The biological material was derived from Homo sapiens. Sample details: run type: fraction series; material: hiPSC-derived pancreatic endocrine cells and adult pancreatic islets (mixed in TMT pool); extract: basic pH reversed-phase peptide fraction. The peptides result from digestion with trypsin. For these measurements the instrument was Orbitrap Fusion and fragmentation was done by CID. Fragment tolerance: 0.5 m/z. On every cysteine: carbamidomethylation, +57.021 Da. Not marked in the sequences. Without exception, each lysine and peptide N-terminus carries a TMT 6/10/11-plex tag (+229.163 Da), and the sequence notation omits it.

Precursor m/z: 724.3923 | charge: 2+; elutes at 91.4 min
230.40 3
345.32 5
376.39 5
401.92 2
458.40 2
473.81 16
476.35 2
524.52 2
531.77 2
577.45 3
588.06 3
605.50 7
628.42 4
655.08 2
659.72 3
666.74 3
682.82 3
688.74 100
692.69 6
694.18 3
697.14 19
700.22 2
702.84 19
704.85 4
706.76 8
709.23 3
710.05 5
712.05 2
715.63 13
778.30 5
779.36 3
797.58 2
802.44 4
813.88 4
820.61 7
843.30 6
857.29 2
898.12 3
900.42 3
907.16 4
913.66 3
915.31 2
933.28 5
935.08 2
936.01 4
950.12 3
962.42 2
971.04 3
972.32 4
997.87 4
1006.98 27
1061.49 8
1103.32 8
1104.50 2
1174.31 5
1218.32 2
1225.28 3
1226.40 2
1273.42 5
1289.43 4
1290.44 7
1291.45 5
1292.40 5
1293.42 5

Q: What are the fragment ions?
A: 843.30 = y7 | 915.31 = b6-18 | 933.28 = b6 | 972.32 = y8 | 1061.49 = b7 | 1103.32 = y9 | 1104.50 = y9 isotope | 1174.31 = b8 | 1273.42 = b9

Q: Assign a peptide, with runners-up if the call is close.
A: DMENTLQLVR
Match confidence: very high

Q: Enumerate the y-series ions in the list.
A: y7, y8 and y9.

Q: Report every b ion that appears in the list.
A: b6, b7, b8 and b9.